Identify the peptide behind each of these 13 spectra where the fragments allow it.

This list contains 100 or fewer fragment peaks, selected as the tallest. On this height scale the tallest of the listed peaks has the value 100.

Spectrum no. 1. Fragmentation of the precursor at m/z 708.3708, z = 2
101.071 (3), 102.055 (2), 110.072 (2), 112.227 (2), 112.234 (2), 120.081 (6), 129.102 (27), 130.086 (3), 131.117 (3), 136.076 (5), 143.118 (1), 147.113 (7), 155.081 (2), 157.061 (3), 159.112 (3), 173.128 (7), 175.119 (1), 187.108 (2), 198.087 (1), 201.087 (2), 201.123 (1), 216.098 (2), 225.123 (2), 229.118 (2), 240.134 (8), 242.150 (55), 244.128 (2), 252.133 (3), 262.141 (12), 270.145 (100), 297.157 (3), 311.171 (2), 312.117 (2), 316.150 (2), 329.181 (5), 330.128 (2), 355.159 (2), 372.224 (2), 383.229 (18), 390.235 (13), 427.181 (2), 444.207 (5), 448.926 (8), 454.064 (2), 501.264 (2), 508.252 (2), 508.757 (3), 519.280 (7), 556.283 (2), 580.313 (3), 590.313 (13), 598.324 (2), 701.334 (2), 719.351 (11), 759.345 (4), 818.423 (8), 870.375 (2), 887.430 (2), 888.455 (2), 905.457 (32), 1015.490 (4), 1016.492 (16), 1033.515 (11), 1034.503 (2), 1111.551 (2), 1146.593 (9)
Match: (fo)-AGLLQSVEAEKDK
Confidence: 90%
Stretches of unproven order: A1-G2
Ions assigned:
* 101.071 = imm Q
* 102.055 = imm E
* 129.102 = y1-H2O
* 130.086 = y1-NH3
* 147.113 = y1
* 157.061 = b2
* 159.112 = internal-SV-CO
* 187.108 = internal-SV
* 198.087 = internal-QS-H2O
* 201.087 = internal-EA
* 201.123 = internal-VE-CO
* 216.098 = internal-QS
* 229.118 = internal-VE
* 242.150 = a3
* 244.128 = y2-H2O
* 252.133 = b3-H2O
* 262.141 = y2
* 270.145 = b3
* 311.171 = internal-LQS-H2O
* 312.117 = internal-EAE-H2O
* 316.150 = internal-SVE
* 329.181 = internal-LQS
* 330.128 = internal-EAE
* 372.224 = y3-H2O
* 383.229 = b4
* 390.235 = y3
* 444.207 = internal-QSVE
* 501.264 = y4-H2O
* 508.252 = y9-H2O++
* 508.757 = y9-H2O++ iso1
* 519.280 = y4
* 580.313 = b6-H2O
* 590.313 = y5
* 598.324 = b6
* 719.351 = y6
* 818.423 = y7
* 905.457 = y8
* 1016.492 = y9-NH3
* 1033.515 = y9
* 1146.593 = y10

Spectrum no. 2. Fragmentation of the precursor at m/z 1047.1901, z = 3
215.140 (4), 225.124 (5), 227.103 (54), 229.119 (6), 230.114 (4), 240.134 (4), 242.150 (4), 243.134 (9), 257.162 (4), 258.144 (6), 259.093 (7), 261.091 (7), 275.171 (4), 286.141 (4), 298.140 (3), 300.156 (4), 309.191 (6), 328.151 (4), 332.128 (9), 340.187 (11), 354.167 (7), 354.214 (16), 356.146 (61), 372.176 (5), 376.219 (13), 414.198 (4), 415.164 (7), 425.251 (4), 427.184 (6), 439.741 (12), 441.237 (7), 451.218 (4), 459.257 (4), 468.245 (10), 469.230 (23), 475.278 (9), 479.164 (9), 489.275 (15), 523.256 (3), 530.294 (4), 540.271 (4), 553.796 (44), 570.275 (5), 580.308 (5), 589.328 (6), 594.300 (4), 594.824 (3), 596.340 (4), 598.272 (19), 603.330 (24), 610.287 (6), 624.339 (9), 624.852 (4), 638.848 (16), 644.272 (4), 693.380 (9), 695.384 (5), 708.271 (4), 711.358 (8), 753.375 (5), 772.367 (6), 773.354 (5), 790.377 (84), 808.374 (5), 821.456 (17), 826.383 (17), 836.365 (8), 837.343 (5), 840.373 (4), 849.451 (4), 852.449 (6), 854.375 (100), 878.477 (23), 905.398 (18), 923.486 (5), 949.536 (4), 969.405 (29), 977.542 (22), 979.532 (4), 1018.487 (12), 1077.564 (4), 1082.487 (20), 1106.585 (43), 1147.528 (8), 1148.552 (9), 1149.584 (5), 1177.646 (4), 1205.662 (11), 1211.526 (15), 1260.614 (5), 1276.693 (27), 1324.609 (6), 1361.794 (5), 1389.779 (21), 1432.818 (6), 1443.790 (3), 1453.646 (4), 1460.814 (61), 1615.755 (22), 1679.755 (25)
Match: KGPAPELQGVEVALAPEELELDPM(ox)AM(diox)TQK
Confidence: 85%
Stretches of unproven order: K1-A4, P5-E6, L7-Q8, P16-E17, P23-M24, A25-M26, Q28-K29
Ions assigned:
* 215.140 = internal-EL-CO
* 225.124 = internal-EL-H2O
* 227.103 = internal-PE
* 229.119 = internal-VE
* 230.114 = internal-TQ
* 242.150 = internal-LQ
* 243.134 = internal-EL
* 257.162 = y2-H2O
* 258.144 = y2-NH3
* 259.093 = internal-EE
* 275.171 = y2
* 286.141 = internal-GVE
* 298.140 = internal-APE
* 300.156 = internal-EVA
* 340.187 = internal-PEL
* 354.167 = internal-EEL-H2O
* 354.214 = b4
* 356.146 = internal-PEE
* 372.176 = internal-EEL
* 376.219 = y3
* 414.198 = internal-QGVE
* 427.184 = internal-APEE
* 439.741 = b9++
* 468.245 = internal-PELQ
* 469.230 = internal-PEEL
* 479.164 = internal-PM(ox)AM(diox)
* 489.275 = b10++
* 553.796 = b11++
* 580.308 = b6
* 598.272 = internal-PEELE
* 603.330 = b12++
* 610.287 = y5
* 624.339 = internal-PELQGV
* 638.848 = b13++
* 695.384 = b14++
* 708.271 = internal-PM(ox)AM(diox)TQ
* 711.358 = internal-PEELEL
* 790.377 = y7-CH4SO
* 821.456 = b8
* 836.365 = y7-H2O
* 837.343 = y7-NH3
* 840.373 = y14++
* 854.375 = y7
* 878.477 = b9
* 905.398 = y8-CH4SO
* 969.405 = y8
* 977.542 = b10
* 1018.487 = y9-CH4SO
* 1077.564 = b21-NH3++
* 1082.487 = y9
* 1106.585 = b11
* 1147.528 = y10-CH4SO
* 1205.662 = b12
* 1211.526 = y10
* 1260.614 = y11-CH4SO
* 1276.693 = b13
* 1324.609 = y11
* 1389.779 = b14
* 1432.818 = a15
* 1443.790 = b15-NH3
* 1453.646 = y12
* 1460.814 = b15
* 1615.755 = y14-CH4SO
* 1679.755 = y14

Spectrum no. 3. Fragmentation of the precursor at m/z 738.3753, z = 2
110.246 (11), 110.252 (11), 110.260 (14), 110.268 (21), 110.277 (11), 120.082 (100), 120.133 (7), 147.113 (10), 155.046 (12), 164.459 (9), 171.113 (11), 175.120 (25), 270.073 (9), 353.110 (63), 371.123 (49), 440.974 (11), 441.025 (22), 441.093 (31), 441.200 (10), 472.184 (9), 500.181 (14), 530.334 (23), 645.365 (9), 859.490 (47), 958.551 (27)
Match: GN(-nh3)DTFVTLDEILR
Confidence: 70%
Ions assigned:
* 120.082 = imm F
* 155.046 = b2
* 175.120 = y1
* 270.073 = b3
* 353.110 = b4-H2O
* 371.123 = b4
* 500.181 = b5-H2O
* 530.334 = y4
* 645.365 = y5
* 859.490 = y7
* 958.551 = y8

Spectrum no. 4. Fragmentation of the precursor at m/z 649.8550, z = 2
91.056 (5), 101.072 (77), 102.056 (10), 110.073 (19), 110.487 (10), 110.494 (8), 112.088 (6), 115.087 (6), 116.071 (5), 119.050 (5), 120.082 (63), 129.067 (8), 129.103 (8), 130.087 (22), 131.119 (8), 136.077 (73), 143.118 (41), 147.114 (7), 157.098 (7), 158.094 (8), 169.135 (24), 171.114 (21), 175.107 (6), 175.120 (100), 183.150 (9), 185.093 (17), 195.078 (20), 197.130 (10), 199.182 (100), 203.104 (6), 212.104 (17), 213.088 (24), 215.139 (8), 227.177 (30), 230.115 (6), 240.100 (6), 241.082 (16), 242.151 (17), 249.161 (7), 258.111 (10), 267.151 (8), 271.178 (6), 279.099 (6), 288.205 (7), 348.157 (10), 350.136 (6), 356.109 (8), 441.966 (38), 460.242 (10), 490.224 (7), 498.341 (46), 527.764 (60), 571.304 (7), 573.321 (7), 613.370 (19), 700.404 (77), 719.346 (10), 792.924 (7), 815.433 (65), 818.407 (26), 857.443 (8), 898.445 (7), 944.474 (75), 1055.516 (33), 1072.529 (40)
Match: LLQEDSS(fo)PLLR
Confidence: 85%
Stretches of unproven order: P8-L9
Ions assigned:
* 101.072 = imm Q
* 102.056 = imm E
* 112.088 = imm R-NH3
* 158.094 = y1-NH3
* 175.120 = y1
* 185.093 = internal-S(fo)P-CO
* 195.078 = internal-S(fo)P-H2O
* 199.182 = a2
* 213.088 = internal-S(fo)P
* 227.177 = b2
* 230.115 = internal-QE-CO
* 240.100 = internal-QE-H2O
* 242.151 = internal-LQ
* 258.111 = internal-QE
* 271.178 = y2-NH3
* 288.205 = y2
* 498.341 = y4
* 527.764 = y9-H2O++
* 613.370 = y5
* 700.404 = y6
* 815.433 = y7
* 944.474 = y8
* 1055.516 = y9-NH3
* 1072.529 = y9

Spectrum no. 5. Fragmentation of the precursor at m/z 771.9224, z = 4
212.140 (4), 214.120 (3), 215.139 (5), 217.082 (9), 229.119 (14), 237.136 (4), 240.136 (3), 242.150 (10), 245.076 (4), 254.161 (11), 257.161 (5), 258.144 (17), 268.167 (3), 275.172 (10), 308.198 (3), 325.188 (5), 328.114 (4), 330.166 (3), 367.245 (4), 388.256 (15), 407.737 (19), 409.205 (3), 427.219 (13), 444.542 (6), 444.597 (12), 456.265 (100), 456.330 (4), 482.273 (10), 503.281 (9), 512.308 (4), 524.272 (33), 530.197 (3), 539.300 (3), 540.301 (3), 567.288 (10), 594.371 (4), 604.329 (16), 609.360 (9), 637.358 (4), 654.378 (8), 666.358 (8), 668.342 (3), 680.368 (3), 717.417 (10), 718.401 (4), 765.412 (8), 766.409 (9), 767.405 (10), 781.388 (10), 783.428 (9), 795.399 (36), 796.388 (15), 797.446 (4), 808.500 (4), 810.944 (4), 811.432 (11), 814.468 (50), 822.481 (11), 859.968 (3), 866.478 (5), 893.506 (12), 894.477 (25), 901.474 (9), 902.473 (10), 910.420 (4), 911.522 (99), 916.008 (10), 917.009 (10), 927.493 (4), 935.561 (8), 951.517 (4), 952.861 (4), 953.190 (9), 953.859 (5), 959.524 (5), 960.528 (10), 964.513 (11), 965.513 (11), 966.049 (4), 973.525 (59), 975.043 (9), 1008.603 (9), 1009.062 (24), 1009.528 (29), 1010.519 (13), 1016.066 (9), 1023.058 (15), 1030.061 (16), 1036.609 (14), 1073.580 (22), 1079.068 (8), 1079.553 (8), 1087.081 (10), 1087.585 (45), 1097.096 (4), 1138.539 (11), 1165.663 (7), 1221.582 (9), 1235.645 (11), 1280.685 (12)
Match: DLPRPSEVN(deam)ETILRPLNVEPPLTDLQK
Confidence: 95%
Stretches of unproven order: D1-L2, P3-R4, P5-S6, N9-E10, T11-R14, L16-N17, Q26-K27
Ions assigned:
* 214.120 = internal-NV
* 215.139 = internal-TI
* 217.082 = internal-SE
* 229.119 = b2
* 242.150 = internal-LQ
* 245.076 = internal-N(deam)E
* 254.161 = internal-PR
* 257.161 = y2-H2O
* 258.144 = y2-NH3
* 275.172 = y2
* 308.198 = internal-PPL
* 325.188 = internal-PLN
* 330.166 = internal-LTD
* 367.245 = internal-LPR
* 388.256 = y3
* 407.737 = y7++
* 427.219 = internal-PLTD
* 456.265 = y8++
* 482.273 = b4
* 503.281 = y4
* 524.272 = internal-PPLTD
* 540.301 = internal-PLTDL
* 567.288 = internal-PRPSE
* 604.329 = y5
* 637.358 = internal-PPLTDL
* 666.358 = b6
* 717.417 = y6
* 767.405 = a7
* 795.399 = b7
* 797.446 = y7-NH3
* 811.432 = b14++
* 814.468 = y7
* 859.968 = b15++
* 866.478 = a8
* 893.506 = y8-H2O
* 894.477 = b8
* 911.522 = y8
* 952.861 = y25+++
* 953.190 = y25+++ iso1
* 964.513 = b17-H2O++
* 973.525 = b17++
* 1023.058 = b18++
* 1079.068 = b19-NH3++
* 1087.585 = b19++
* 1138.539 = b10
* 1221.582 = b11-H2O

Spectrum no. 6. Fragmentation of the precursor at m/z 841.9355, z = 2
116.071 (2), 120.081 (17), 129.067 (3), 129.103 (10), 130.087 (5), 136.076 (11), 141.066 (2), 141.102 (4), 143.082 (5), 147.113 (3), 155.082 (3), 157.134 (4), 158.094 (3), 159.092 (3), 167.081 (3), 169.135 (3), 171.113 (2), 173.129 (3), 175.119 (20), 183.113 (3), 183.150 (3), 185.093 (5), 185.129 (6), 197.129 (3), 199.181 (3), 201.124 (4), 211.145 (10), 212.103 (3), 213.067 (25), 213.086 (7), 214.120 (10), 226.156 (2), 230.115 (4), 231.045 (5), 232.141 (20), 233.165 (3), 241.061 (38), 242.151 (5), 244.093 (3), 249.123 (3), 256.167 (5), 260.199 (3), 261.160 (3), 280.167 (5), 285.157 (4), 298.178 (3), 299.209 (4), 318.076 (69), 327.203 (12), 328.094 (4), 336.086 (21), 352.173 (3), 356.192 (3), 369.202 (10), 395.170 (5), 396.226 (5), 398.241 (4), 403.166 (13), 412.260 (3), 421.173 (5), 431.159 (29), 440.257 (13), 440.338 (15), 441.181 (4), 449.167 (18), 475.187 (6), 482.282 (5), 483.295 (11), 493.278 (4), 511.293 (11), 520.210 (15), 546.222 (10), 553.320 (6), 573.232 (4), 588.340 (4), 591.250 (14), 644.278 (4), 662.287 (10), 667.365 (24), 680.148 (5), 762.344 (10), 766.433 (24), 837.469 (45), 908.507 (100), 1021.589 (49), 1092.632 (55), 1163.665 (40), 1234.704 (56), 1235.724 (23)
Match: C(triox)PSIAAAIAAVNALHGR
Confidence: 85%
Stretches of unproven order: C1-S3
Ions assigned:
* 143.082 = internal-AA
* 157.134 = internal-IA-CO
* 158.094 = y1-NH3
* 167.081 = internal-PS-H2O
* 171.113 = internal-AV
* 173.129 = internal-SI-CO
* 175.119 = y1
* 183.113 = internal-SI-H2O
* 185.093 = internal-PS
* 185.129 = internal-IA
* 201.124 = internal-SI
* 214.120 = internal-VN
* 231.045 = b2-H2O
* 232.141 = y2
* 242.151 = internal-AAV
* 256.167 = internal-IAA
* 280.167 = internal-PSI-H2O
* 285.157 = internal-AVN
* 298.178 = internal-PSI
* 318.076 = b3-H2O
* 327.203 = internal-IAAA
* 336.086 = b3
* 352.173 = y3-NH3
* 356.192 = internal-AAVN
* 369.202 = y3
* 398.241 = internal-VNAL
* 421.173 = a4
* 431.159 = b4-H2O
* 449.167 = b4
* 482.282 = y4
* 511.293 = y10++
* 520.210 = b5
* 553.320 = y5
* 573.232 = b6-H2O
* 591.250 = b6
* 644.278 = b7-H2O
* 662.287 = b7
* 667.365 = y6
* 766.433 = y7
* 837.469 = y8
* 908.507 = y9
* 1021.589 = y10
* 1092.632 = y11
* 1163.665 = y12
* 1234.704 = y13

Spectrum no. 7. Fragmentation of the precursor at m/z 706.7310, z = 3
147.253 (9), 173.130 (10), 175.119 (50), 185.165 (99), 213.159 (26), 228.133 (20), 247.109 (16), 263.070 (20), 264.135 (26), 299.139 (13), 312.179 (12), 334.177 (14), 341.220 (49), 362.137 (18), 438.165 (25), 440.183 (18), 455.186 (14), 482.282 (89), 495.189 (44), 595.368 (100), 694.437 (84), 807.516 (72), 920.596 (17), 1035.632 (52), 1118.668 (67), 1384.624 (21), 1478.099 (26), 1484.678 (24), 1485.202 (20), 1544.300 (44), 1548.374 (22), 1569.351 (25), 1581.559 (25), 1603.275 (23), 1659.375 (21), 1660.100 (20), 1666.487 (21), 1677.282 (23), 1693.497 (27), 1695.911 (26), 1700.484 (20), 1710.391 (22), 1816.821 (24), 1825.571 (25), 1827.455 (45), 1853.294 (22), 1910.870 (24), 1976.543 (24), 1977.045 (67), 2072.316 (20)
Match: IVQYYGLVM(ox)DLLVLGLHR
Confidence: 99%
Stretches of unproven order: I1-V2, Y4-M9, G15-L16
Ions assigned:
* 175.119 = y1
* 185.165 = a2
* 213.159 = b2
* 228.133 = internal-VQ
* 263.070 = internal-M(ox)D
* 312.179 = y2
* 334.177 = internal-YGL
* 341.220 = b3
* 362.137 = internal-VM(ox)D
* 482.282 = y4
* 595.368 = y5
* 694.437 = y6
* 807.516 = y7
* 920.596 = y8
* 1035.632 = y9
* 1118.668 = y10-CH4SO

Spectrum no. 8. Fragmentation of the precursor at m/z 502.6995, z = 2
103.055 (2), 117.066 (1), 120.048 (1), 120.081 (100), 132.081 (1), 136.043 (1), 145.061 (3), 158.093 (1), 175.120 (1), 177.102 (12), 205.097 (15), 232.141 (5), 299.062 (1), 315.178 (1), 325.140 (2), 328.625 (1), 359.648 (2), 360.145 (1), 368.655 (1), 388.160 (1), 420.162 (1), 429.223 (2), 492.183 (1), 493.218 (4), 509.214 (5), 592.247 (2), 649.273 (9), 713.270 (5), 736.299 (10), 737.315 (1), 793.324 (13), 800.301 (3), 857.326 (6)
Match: FGSGM(ox)NM(diox)GR
Confidence: 85%
Stretches of unproven order: N6-M7
Ions assigned:
* 117.066 = internal-GS-CO
* 120.081 = imm F
* 145.061 = internal-GS
* 158.093 = y1-NH3
* 175.120 = y1
* 177.102 = a2
* 205.097 = b2
* 232.141 = y2
* 328.625 = y5++
* 420.162 = y8-H2O++
* 492.183 = y4-NH3
* 509.214 = y4
* 592.247 = y5-CH4SO
* 649.273 = y6-CH4SO
* 713.270 = y6
* 736.299 = y7-CH4SO
* 793.324 = y8-CH4SO
* 800.301 = y7
* 857.326 = y8

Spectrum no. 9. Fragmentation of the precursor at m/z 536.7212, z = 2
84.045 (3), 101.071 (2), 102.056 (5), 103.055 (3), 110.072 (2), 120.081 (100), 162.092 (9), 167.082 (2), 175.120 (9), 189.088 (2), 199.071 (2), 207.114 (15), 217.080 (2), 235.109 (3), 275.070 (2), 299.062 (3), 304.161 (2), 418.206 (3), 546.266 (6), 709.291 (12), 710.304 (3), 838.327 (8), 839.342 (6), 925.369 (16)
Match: FSEM(diox)QNER
Confidence: 90%
Stretches of unproven order: none
Ions assigned:
* 84.045 = imm E-H2O
* 101.071 = imm Q
* 102.056 = imm E
* 120.081 = imm F
* 175.120 = y1
* 207.114 = a2
* 235.109 = b2
* 304.161 = y2
* 418.206 = y3
* 546.266 = y4
* 709.291 = y5
* 838.327 = y6
* 925.369 = y7

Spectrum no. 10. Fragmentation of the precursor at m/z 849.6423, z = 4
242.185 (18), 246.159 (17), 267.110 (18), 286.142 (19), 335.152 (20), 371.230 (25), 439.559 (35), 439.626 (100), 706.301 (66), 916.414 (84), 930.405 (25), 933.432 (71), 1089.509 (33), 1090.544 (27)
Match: LKEPGGGSFRDDDDINDVASM(ox)AGVNLS(fo)EESAR
Confidence: 20%
Not ruled out: LKEPGGGSFRDDDDINDVASM(ox)AGVNLSEES(fo)AR (prob. 20%)
Same sequence; the site is what is uncertain.
Ions assigned under the best match:
* 242.185 = b2
* 246.159 = y2
* 286.142 = internal-DVA
* 371.230 = b3
* 706.301 = y6
* 916.414 = b17++
* 933.432 = y8
* 1089.509 = y10

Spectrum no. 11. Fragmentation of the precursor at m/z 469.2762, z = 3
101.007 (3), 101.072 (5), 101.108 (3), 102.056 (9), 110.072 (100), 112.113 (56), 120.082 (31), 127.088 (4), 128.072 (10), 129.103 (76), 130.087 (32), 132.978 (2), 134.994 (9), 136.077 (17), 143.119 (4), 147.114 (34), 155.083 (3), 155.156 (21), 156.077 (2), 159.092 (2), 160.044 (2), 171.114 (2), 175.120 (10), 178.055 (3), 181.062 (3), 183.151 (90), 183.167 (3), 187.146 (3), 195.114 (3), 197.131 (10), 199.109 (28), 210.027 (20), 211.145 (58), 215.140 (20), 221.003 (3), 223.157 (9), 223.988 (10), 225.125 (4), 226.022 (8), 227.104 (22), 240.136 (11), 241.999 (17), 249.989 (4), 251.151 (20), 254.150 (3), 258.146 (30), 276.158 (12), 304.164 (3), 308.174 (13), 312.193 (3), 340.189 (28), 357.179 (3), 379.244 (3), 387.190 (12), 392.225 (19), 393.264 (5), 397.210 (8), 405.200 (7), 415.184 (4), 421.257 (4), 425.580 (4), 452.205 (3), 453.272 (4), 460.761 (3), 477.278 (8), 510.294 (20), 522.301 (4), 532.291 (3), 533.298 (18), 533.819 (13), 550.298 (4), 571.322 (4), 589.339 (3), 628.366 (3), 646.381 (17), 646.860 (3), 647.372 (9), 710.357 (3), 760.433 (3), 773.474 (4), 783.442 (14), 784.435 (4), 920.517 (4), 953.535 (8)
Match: (+26)-LAELGLHLKEEK
Confidence: 90%
Stretches of unproven order: L1-A2
Ions assigned:
* 101.108 = imm K
* 102.056 = imm E
* 110.072 = imm H
* 112.113 = a1
* 129.103 = y1-H2O
* 130.087 = y1-NH3
* 143.119 = internal-LG-CO
* 147.114 = y1
* 171.114 = internal-LG
* 183.151 = a2
* 211.145 = b2
* 223.157 = internal-LH-CO
* 251.151 = internal-LH
* 258.146 = y2-H2O
* 276.158 = y2
* 308.174 = internal-GLH
* 312.193 = a3
* 340.189 = b3
* 387.190 = y3-H2O
* 392.225 = y6++
* 405.200 = y3
* 421.257 = internal-LGLH
* 453.272 = b4
* 477.278 = y8++
* 510.294 = b5
* 533.298 = y4
* 533.819 = y9++
* 589.339 = y10-H2O++
* 628.366 = y5-H2O
* 646.381 = y5
* 760.433 = b7
* 783.442 = y6

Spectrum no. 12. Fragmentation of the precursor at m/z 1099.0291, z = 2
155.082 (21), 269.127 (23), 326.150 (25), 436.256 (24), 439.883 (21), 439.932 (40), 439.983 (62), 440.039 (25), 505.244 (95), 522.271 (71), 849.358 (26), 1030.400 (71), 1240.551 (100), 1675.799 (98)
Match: GPGNPVPGPLAPLP(ox)DYM(ox)SEEK
Confidence: 35%
Ions assigned:
* 155.082 = b2
* 269.127 = internal-PGN
* 326.150 = b4
* 436.256 = internal-PGPLA
* 505.244 = b6-NH3
* 522.271 = b6
* 1030.400 = y8
* 1240.551 = y10
* 1675.799 = y15

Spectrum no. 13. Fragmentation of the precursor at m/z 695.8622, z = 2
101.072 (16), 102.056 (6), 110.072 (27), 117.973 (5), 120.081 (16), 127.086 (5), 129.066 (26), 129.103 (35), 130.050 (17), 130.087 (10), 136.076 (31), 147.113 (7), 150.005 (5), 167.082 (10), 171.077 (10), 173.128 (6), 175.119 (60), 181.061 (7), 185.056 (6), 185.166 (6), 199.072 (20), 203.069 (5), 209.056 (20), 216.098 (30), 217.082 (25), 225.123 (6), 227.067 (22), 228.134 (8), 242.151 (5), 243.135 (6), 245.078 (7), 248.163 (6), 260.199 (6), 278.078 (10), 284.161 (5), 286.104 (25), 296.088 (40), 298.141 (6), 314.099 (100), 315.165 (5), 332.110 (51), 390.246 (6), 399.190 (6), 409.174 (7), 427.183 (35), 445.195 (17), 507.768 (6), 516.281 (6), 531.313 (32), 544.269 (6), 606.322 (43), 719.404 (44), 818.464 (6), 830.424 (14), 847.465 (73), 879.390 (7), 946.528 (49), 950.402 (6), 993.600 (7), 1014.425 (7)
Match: (ac)-DSSLVQLSESKR
Confidence: 85%
Stretches of unproven order: D1-S2, S8-E9, S10-K11
Ions assigned:
* 101.072 = imm Q
* 102.056 = imm E
* 130.050 = a1
* 175.119 = y1
* 217.082 = a2
* 227.067 = b2-H2O
* 228.134 = internal-VQ
* 242.151 = internal-QL
* 245.078 = b2
* 314.099 = b3-H2O
* 332.110 = b3
* 390.246 = y3
* 427.183 = b4-H2O
* 445.195 = b4
* 544.269 = b5
* 606.322 = y5
* 719.404 = y6
* 830.424 = y7-NH3
* 847.465 = y7
* 946.528 = y8

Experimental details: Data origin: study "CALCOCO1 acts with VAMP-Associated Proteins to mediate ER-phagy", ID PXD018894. This one is from Homo sapiens. GFP immunoprecipitation (µMACS), SDS-PAGE, in-gel reduction, alkylation and trypsin digestion, C18 tip cleanup; EASY-nLC1000 with 50 cm C18 EASY-Spray column, 50 min gradient; Q Exactive, data-dependent Top10. Sample conditions: strain: Flp-In T-REx HEK293; material: cell lysate; genotype: stable expression of EGFP-CALCOCO1; treatment: bait: EGFP-CALCOCO1; extract: GFP immunoprecipitate. The protease used was trypsin. Fragmentation was carried out by HCD, with Q Exactive as the instrument.